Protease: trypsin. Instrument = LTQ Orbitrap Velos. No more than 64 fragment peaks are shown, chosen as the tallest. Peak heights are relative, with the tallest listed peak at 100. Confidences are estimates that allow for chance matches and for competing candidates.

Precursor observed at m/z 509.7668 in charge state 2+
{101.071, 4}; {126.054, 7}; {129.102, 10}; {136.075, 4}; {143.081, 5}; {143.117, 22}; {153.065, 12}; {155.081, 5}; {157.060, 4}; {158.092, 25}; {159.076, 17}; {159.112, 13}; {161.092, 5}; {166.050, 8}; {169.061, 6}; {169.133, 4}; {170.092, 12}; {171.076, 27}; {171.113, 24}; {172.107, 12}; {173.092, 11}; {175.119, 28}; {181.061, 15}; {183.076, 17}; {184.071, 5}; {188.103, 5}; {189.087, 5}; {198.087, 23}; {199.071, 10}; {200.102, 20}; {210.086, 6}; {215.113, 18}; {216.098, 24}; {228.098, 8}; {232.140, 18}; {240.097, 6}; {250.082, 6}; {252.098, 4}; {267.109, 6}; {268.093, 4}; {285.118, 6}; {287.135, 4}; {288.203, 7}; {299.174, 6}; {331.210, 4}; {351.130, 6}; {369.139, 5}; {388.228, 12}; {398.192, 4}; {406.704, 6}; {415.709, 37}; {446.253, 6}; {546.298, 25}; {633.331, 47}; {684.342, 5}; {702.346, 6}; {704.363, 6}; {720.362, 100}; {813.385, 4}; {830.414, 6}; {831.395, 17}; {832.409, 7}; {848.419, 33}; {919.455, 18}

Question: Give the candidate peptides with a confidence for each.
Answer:
* VAQSSTGGVGR (almost certain)

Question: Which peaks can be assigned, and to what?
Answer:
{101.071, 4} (immonium Q); {126.054, 7} (none); {129.102, 10} (none); {136.075, 4} (none); {143.081, 5} (none); {143.117, 22} (a2); {153.065, 12} (none); {155.081, 5} (none); {157.060, 4} (none); {158.092, 25} (y1-NH3); {159.076, 17} (TG internal); {159.112, 13} (none); {161.092, 5} (ST-CO internal); {166.050, 8} (none); {169.061, 6} (none); {169.133, 4} (none); {170.092, 12} (none); {171.076, 27} (ST-H2O internal); {171.113, 24} (b2); {172.107, 12} (AQ-CO internal); {173.092, 11} (none); {175.119, 28} (y1); {181.061, 15} (none); {183.076, 17} (none); {184.071, 5} (none); {188.103, 5} (QS-CO internal); {189.087, 5} (ST internal); {198.087, 23} (QS-H2O internal); {199.071, 10} (none); {200.102, 20} (AQ internal); {210.086, 6} (none); {215.113, 18} (y2-NH3); {216.098, 24} (QS internal); {228.098, 8} (none); {232.140, 18} (y2); {240.097, 6} (none); {250.082, 6} (none); {252.098, 4} (none); {267.109, 6} (none); {268.093, 4} (none); {285.118, 6} (none); {287.135, 4} (AQS internal); {288.203, 7} (none); {299.174, 6} (b3); {331.210, 4} (y3); {351.130, 6} (none); {369.139, 5} (none); {388.228, 12} (y4); {398.192, 4} (none); {406.704, 6} (none); {415.709, 37} (y9-H2O^2+); {446.253, 6} (none); {546.298, 25} (y6); {633.331, 47} (y7); {684.342, 5} (none); {702.346, 6} (y8-H2O); {704.363, 6} (none); {720.362, 100} (y8); {813.385, 4} (none); {830.414, 6} (y9-H2O); {831.395, 17} (y9-NH3); {832.409, 7} (none); {848.419, 33} (y9); {919.455, 18} (y10)

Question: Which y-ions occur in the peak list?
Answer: y1, y2, y3, y4, y6, y7, y8, y9 and y10.